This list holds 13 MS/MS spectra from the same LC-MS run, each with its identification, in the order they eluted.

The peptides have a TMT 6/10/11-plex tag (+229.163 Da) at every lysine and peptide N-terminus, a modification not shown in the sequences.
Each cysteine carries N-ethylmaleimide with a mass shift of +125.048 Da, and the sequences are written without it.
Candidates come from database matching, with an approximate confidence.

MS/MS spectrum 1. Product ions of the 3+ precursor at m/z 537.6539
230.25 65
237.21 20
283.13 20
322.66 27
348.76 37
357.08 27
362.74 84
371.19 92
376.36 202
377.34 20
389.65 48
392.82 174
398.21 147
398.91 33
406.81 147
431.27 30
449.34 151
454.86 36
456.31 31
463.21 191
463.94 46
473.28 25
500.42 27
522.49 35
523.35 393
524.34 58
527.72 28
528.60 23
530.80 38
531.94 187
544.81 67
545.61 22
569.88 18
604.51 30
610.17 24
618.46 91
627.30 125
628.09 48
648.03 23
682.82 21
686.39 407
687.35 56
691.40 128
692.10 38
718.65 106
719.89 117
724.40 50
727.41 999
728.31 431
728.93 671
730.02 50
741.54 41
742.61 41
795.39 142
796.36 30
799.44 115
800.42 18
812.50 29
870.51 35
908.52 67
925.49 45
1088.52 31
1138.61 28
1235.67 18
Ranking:
  SRPGNALYFK (confidence 99%)
Ion assignments: 237.21 b2++, 371.19 b5++, 376.36 y1, 377.34 y1 isotope, 398.21 b6-NH3++ or b6-H2O++, 406.81 b6++, 456.31 b2-NH3, 463.21 b7++, 473.28 b2, 523.35 y2, 524.34 y2 isotope, 531.94 precursor-H2O+++, 544.81 b8++, 618.46 b9++, 627.30 b4, 648.03 y9++, 686.39 y3, 687.35 y3 isotope, 724.40 b5-NH3, 741.54 b5, 795.39 b6-NH3, 796.36 b6-NH3 isotope, 799.44 y4, 800.42 y4 isotope, 812.50 b6, 870.51 y5, 908.52 b7-NH3, 925.49 b7, 1088.52 b8, 1138.61 y8, 1235.67 b9

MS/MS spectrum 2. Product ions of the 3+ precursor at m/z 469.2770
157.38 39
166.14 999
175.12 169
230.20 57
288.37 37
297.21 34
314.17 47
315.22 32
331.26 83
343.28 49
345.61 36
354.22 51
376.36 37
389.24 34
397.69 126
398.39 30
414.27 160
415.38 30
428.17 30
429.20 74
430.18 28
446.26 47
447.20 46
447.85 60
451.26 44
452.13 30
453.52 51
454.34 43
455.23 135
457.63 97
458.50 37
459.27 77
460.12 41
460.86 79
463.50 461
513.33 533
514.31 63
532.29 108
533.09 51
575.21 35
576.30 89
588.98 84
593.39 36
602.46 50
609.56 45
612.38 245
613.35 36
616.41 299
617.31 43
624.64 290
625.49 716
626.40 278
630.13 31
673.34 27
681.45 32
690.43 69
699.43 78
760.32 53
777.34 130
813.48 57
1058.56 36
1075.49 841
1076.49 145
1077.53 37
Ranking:
  LAVVSNFDRR (confidence 99%)
Ion assignments: 166.14 y2++, 175.12 y1, 314.17 y2-NH3, 331.26 y2, 343.28 b1, 354.22 y5++, 397.69 y6++, 414.27 b2, 415.38 b2 isotope, 428.17 y3-H2O, 429.20 y3-NH3, 430.18 y3-NH3 isotope, 446.26 y3, 463.50 precursor-H2O+++, 513.33 b3, 514.31 b3 isotope, 532.29 y9++, 576.30 y4-NH3, 593.39 y4, 612.38 b4, 613.35 b4 isotope, 616.41 b9++, 681.45 b5-H2O, 699.43 b5, 777.34 y6-NH3, 813.48 b6, 1058.56 b8-NH3, 1075.49 b8, 1076.49 b8 isotope

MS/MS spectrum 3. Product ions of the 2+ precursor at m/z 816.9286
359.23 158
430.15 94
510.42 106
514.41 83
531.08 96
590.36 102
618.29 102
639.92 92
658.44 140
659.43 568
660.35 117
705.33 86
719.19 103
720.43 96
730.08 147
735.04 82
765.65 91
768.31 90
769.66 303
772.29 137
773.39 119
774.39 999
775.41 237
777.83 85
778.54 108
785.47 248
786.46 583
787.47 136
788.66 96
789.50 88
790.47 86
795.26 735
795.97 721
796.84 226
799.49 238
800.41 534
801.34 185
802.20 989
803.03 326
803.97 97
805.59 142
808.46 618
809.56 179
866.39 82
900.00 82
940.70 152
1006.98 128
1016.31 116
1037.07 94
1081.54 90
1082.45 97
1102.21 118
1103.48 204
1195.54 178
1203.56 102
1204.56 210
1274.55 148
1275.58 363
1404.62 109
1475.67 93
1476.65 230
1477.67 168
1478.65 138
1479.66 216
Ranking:
  EATSTFTNITYR (confidence 90%)
Ion assignments: 359.23 b1, 430.15 b2, 531.08 b3, 590.36 a4, 618.29 b4, 719.19 b5, 866.39 b6, 1081.54 b8, 1203.56 y10, 1274.55 y11

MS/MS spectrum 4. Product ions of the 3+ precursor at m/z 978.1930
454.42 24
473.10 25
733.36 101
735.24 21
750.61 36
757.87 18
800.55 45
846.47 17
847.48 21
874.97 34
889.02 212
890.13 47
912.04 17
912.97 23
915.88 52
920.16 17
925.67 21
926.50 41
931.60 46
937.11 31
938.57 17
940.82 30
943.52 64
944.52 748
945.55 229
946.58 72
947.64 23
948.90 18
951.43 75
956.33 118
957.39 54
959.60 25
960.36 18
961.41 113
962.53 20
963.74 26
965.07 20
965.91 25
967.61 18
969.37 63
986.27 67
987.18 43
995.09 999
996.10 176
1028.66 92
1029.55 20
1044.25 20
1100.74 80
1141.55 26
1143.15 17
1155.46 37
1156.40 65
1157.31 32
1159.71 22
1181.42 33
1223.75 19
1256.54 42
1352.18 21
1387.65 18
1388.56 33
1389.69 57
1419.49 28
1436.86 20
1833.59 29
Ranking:
  TTWDIDTQTQKPDPPASSEK (confidence 90%)
Ion assignments: 733.36 b4, 846.47 b5, 847.48 y6, 889.02 b11++, 926.50 y7-H2O, 943.52 b6-H2O, 944.52 y7, 945.55 y7 isotope, 961.41 b6, 962.53 b6 isotope, 995.09 b13++, 1100.74 y16++, 1156.40 y9, 1157.31 y9 isotope, 1419.49 b10

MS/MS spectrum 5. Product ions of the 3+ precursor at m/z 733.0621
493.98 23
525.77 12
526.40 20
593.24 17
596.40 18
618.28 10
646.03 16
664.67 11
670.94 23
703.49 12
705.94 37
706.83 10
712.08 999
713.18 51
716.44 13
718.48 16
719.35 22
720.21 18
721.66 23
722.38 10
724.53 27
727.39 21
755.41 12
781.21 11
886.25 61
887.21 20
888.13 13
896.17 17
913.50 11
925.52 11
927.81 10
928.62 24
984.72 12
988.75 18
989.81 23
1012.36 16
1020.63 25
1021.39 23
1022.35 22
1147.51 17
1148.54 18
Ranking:
  LTELSMQDEELM[Oxidation]KR (confidence 90%)
Ion assignments: 727.39 precursor-H2O+++

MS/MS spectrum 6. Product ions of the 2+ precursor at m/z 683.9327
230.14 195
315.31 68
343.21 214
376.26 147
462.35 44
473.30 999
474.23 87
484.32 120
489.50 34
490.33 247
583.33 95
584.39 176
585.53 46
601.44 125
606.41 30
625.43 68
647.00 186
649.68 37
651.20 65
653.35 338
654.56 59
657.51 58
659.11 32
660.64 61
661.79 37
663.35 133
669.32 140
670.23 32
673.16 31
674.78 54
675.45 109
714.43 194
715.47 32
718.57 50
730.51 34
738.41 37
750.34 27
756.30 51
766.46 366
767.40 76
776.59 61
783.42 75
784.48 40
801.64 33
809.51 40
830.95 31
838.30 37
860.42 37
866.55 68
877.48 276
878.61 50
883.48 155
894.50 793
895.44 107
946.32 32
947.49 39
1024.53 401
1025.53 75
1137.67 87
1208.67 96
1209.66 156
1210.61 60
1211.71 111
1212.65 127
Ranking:
  LFYLQPK (confidence 99%)
Ion assignments: 315.31 a1, 343.21 b1, 376.26 y1, 462.35 a2, 473.30 y2, 474.23 y2 isotope, 490.33 b2, 583.33 y3-H2O, 584.39 y3-NH3, 585.53 y3-NH3 isotope, 601.44 y3, 625.43 a3, 653.35 b3, 714.43 y4, 715.47 y4 isotope, 738.41 a4, 766.46 b4, 767.40 b4 isotope, 860.42 y5-NH3, 866.55 a5, 877.48 y5, 878.61 y5 isotope, 894.50 b5, 895.44 b5 isotope, 1024.53 y6, 1025.53 y6 isotope

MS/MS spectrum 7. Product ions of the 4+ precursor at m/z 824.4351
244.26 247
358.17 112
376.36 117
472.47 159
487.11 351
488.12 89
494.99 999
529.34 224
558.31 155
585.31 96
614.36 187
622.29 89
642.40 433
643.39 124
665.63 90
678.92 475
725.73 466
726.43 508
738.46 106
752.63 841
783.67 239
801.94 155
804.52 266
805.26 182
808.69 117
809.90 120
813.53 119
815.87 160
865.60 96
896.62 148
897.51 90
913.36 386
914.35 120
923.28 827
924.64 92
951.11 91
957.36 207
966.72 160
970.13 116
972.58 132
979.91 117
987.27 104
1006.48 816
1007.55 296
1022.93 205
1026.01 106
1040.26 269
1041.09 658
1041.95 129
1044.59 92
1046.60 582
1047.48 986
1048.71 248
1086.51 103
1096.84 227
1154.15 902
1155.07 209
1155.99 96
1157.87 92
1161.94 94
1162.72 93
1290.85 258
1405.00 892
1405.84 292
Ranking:
  GAAEGKPSSLFPEDSFIDSGEIDVGRR (confidence 99%)
Ion assignments: 244.26 y4++, 358.17 b2, 487.11 y4 or b6++, 494.99 y9++, 558.31 b4, 585.31 y5-NH3, 622.29 b9++, 678.92 b10++, 725.73 y13++, 752.63 b11++, 783.67 y14++, 865.60 b13++, 896.62 y16++, 913.36 y23+++, 923.28 b14++, 966.72 b15++, 970.13 y17++, 972.58 b6, 1040.26 b16++, 1041.09 b26+++, 1086.51 y10-NH3, 1096.84 b17++, 1154.15 b18++, 1161.94 y21++, 1290.85 b21++, 1405.00 b23++

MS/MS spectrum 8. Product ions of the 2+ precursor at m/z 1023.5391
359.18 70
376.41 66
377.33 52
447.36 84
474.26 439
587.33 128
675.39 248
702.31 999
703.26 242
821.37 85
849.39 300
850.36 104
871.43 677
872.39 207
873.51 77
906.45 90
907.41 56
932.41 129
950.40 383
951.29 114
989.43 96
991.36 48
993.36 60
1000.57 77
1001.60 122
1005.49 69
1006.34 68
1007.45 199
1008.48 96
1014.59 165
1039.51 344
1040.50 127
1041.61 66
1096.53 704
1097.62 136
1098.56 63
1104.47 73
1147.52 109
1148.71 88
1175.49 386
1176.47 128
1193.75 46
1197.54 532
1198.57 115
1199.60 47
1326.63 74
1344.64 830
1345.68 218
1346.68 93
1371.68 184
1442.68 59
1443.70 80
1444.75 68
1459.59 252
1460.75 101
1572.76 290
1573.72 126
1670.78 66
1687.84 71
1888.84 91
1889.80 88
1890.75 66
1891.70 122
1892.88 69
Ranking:
  EDIDFTGPAPVCAK (confidence 99%)
Ion assignments: 376.41 y1, 447.36 y2, 474.26 b2, 587.33 b3, 675.39 y3, 702.31 b4, 703.26 b4 isotope, 821.37 a5, 849.39 b5, 850.36 b5 isotope, 871.43 y5, 872.39 y5 isotope, 932.41 b6-H2O, 950.40 b6, 951.29 b6 isotope, 989.43 b7-H2O, 1007.45 b7, 1008.48 b7 isotope, 1014.59 precursor-H2O++, 1039.51 y7, 1040.50 y7 isotope, 1096.53 y8, 1097.62 y8 isotope, 1104.47 b8, 1147.52 a9, 1175.49 b9, 1176.47 b9 isotope, 1197.54 y9, 1198.57 y9 isotope, 1326.63 y10-H2O, 1344.64 y10, 1345.68 y10 isotope, 1371.68 b11, 1442.68 y11-NH3, 1459.59 y11, 1460.75 y11 isotope, 1572.76 y12, 1573.72 y12 isotope, 1687.84 y13

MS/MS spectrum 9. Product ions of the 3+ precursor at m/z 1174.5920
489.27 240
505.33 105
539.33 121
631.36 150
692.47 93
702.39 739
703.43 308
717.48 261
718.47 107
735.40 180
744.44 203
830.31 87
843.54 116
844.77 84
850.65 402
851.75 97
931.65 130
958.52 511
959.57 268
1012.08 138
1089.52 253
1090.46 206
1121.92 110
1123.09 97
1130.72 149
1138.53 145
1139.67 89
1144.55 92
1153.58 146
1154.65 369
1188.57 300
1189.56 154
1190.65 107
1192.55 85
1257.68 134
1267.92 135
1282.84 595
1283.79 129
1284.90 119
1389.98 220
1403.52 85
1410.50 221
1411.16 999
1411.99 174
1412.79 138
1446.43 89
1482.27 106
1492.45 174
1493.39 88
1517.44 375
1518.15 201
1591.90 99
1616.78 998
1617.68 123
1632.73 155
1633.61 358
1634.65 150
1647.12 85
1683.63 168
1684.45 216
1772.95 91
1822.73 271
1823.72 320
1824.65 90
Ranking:
  SGDAAIVDMVPGKPMCVESFSDYPPLGR (confidence 90%)
Ion assignments: 489.27 b3, 539.33 y5, 631.36 b5, 702.39 y6, 703.43 y6 isotope, 744.44 b6, 843.54 b7, 850.65 b13++, 958.52 b8, 959.57 b8 isotope, 1012.08 y25+++, 1089.52 b9, 1138.53 y10, 1139.67 y10 isotope, 1188.57 b10, 1189.56 b10 isotope, 1192.55 b18++, 1257.68 a11, 1282.84 y20++, 1389.98 y22++, 1411.16 b22++, 1446.43 y23++, 1492.45 b23++, 1517.44 y25++, 1822.73 y15, 1823.72 y15 isotope

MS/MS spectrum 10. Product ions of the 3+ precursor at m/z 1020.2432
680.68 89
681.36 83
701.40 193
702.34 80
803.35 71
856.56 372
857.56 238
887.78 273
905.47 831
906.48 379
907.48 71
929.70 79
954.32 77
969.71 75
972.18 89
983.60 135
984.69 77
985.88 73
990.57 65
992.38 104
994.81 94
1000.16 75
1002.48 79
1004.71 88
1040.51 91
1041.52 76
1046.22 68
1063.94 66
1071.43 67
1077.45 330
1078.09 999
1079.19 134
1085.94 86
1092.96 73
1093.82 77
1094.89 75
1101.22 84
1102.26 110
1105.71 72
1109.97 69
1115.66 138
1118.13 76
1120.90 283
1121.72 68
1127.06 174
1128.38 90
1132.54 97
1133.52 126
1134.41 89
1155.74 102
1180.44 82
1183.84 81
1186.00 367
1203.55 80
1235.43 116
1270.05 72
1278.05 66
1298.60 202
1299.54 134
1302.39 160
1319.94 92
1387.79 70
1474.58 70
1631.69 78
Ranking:
  SYAVVGVPPDVM[Oxidation]GIGPAYAIPAALQK (confidence 90%)
Ion assignments: 856.56 y6, 857.56 y6 isotope, 905.47 b7, 906.48 b7 isotope, 969.71 y7, 1002.48 b8, 1040.51 y8, 1041.52 y8 isotope, 1078.09 y19++, 1102.26 b20++, 1118.13 y20-H2O++, 1127.06 y20++, 1155.74 y21++, 1186.00 b22++, 1203.55 y9

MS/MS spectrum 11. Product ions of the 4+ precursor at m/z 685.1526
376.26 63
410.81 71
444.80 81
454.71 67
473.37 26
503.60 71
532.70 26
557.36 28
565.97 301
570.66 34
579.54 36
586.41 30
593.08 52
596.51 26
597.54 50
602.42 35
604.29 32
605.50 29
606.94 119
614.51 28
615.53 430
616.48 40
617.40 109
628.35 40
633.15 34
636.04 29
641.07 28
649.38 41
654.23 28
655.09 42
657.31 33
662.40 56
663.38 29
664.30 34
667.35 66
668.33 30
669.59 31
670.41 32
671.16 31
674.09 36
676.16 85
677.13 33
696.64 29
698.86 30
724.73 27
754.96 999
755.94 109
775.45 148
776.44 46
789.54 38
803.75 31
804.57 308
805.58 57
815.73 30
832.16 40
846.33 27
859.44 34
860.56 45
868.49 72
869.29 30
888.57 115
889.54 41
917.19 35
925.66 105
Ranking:
  TFLALINQVFPAEEDSKK (confidence 98%)
Ion assignments: 376.26 y1, 444.80 b6++, 565.97 b8++, 615.53 b9++, 617.40 y12+++, 662.40 b4, 663.38 b4 isotope, 754.96 y9++, 775.45 b5, 776.44 b5 isotope, 804.57 y10++, 888.57 b6, 889.54 b6 isotope, 925.66 y12++

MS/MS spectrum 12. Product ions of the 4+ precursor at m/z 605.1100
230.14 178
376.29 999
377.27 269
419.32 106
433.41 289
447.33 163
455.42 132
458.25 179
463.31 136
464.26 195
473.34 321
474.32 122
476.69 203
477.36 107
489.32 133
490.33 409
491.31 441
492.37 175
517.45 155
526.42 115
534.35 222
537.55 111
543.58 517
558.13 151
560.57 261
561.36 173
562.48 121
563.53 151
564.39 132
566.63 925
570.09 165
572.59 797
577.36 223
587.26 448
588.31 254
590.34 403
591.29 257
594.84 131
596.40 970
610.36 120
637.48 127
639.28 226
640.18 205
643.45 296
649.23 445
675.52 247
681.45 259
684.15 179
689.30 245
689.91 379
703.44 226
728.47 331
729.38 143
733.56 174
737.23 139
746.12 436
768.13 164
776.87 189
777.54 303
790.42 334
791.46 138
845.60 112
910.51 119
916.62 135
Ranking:
  VWNVHSVLNVLHSLVDK (confidence 99%)
Ion assignments: 376.29 y1, 377.27 y1 isotope, 433.41 b5++, 464.26 y6++, 491.31 y2, 492.37 y2 isotope, 526.42 b7++, 543.58 b12+++, 572.59 b13+++, 590.34 y3, 684.15 y10++, 703.44 y4, 728.47 b4, 729.38 b4 isotope, 733.56 y11++, 746.12 b11++, 790.42 y5, 791.46 y5 isotope, 845.60 y13++, 910.51 y6-NH3

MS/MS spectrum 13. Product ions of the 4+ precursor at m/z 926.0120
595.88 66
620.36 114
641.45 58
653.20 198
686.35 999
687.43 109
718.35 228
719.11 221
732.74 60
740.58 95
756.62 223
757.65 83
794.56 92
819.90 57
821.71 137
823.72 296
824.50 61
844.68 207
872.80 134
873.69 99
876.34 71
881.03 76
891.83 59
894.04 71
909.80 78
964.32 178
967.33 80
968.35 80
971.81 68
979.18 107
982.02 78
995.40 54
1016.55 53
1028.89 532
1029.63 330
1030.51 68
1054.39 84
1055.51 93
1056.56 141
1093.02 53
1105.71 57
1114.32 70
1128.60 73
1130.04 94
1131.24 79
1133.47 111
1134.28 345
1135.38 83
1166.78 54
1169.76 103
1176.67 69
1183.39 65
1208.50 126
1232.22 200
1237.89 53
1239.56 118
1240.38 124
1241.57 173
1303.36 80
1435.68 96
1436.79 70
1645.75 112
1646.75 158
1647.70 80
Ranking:
  KYAHMVDVGQVGVNVPIPVPLPMFSFTGSR (confidence 90%)
Ion assignments: 620.36 y11++, 686.35 b15+++, 718.35 y13++ or b16+++, 794.56 b10++, 821.71 b3 or b19+++, 823.72 y15++, 872.80 b12++ or y16++, 1028.89 b15++, 1029.63 y9, 1030.51 y9 isotope, 1239.56 y11, 1435.68 y13, 1436.79 y13 isotope, 1645.75 y15

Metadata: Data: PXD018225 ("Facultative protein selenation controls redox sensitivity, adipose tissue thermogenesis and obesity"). Sample organism: Mus musculus. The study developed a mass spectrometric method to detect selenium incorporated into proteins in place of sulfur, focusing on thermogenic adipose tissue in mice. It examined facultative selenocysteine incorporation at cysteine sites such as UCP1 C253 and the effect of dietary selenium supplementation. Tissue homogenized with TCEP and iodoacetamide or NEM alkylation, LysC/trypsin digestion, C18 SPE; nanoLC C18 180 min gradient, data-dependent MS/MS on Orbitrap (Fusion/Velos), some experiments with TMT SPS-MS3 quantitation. Digestion was done with trypsin. Recorded with CID fragmentation (instrument: LTQ Orbitrap Velos). MS2 resolution: low (0.5 m/z tolerance).